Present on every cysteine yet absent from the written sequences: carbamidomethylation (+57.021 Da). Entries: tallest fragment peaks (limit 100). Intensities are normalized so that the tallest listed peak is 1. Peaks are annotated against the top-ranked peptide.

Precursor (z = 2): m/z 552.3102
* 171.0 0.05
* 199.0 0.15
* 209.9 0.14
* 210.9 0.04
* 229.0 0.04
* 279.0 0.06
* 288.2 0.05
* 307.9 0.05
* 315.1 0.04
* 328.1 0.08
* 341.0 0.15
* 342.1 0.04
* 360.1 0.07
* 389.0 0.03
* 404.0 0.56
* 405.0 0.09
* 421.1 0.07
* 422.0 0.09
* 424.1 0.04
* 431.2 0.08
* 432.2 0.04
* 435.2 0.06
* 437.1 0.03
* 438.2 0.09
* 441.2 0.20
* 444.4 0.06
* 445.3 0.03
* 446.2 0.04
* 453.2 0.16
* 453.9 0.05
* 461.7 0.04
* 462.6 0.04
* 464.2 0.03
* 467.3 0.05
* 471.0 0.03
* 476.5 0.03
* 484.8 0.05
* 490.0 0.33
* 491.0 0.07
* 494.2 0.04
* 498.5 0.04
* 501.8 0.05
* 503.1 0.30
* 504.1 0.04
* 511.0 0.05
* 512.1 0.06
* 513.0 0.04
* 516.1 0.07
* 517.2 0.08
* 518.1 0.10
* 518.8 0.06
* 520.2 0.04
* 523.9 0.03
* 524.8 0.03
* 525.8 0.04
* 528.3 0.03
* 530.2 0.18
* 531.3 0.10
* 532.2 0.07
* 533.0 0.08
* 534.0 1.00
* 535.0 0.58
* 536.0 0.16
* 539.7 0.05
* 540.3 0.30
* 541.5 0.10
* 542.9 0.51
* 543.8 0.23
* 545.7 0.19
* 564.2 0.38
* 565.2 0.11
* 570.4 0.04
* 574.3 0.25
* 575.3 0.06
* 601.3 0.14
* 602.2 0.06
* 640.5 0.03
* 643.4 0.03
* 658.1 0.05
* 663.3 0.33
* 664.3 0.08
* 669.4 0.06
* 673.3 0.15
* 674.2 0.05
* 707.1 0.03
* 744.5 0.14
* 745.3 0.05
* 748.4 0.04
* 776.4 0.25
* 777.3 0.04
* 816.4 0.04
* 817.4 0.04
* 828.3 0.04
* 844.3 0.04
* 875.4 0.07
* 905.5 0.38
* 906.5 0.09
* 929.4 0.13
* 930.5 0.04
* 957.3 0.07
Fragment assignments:
ion	m/z
y2	288.2
y3	435.2
y4	564.2
y5	663.3
y6	776.4
y7	905.5
y7++	453.2
b2	199.0
b3	328.1
b4	441.2
b5	540.3
b6	669.4
b7	816.4
b8	929.4
a2	171.0
precursor-H2O++	542.9
y4 isotope	565.2
y5 isotope	664.3
y6 isotope	777.3
y7 isotope	906.5
b8 isotope	930.5
Peptide call: VVELVEM(+15.99)LR
ID confidence: confident, 99%
Modified residues: oxidation on M7 | Theoretical neutral mass: 1102.6056 Da | Precursor mass error: +0.2 ppm | Matched intensity: 31% | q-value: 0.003 | Observed mass: 1102.606 Da | Stretches of unproven order: none

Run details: Digestion enzyme: trypsin. Frag. method: CID. The fragment scans are low resolution (about ±0.5 m/z).